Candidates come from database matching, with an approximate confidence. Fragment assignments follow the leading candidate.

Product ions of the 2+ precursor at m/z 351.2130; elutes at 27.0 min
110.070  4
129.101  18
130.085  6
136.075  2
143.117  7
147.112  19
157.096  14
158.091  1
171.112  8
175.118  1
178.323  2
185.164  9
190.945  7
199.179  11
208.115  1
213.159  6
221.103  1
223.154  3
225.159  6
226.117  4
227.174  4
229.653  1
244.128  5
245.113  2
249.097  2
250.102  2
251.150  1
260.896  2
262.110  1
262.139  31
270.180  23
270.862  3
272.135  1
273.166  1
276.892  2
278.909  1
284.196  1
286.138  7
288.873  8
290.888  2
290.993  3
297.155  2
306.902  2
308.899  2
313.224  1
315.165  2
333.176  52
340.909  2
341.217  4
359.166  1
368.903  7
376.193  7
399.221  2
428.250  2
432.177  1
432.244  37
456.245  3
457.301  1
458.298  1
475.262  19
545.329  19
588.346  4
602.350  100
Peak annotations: 147.112 (y1+), 262.139 (y2+), 333.176 (y3+), 432.244 (y4+), 545.329 (y5+), 273.166 (y5++), 602.350 (y6+), 157.096 (b2+), 270.180 (b3+), 130.085 (y1-NH3+), 244.128 (y2-H2O+), 245.113 (y2-NH3+), 315.165 (y3-H2O+), 208.115 (y4-NH3++), 129.101 (a2+), 143.117 (int GL-CO), 171.112 (int GL), 185.164 (int LV-CO), 213.159 (int LV), 284.196 (int LVA), 286.138 (int VAD), 341.217 (int GLVA), 399.221 (int LVAD)
First choice: VGLVADK
Chance of being right: 99%
Modified residues: none; Monoisotopic mass: 700.4119 Da; Share of listed intensity explained: 74%; Bond coverage: 6 of 6; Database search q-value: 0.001; Measured neutral mass: 700.411 Da; Order not shown by the fragments: none

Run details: Species listed for the study: Yarrowia lipolytica and Rhodotorula toruloides. Sample details: strain: IFO0880; material: cells; method: label-free data-dependent acquisition, Orbitrap Fusion Lumos. Digestion was done with trypsin. These are HCD spectra.